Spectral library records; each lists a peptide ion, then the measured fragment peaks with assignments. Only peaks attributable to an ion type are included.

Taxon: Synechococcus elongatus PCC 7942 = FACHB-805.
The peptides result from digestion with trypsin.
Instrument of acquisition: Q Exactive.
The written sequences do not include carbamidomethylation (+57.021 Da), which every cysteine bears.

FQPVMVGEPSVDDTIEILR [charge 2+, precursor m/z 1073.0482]
101.071 6 imm(Q)
120.081 90 imm(F)
169.133 63 internal PV-CO
175.119 19 y1
187.071 6 internal GE
197.128 86 internal PV
203.121 15 internal VM-CO
231.115 13 internal VM
259.108 12 b2-NH3
276.134 58 b2
328.169 52 internal PVM
427.237 19 internal PVMV
613.299 10 internal PVMVGE
744.460 24 y6
859.488 28 y7
1257.669 100 y11
1386.711 7 y12
1443.735 58 y13
1542.792 23 y14
1673.841 19 y15
How sure: 99%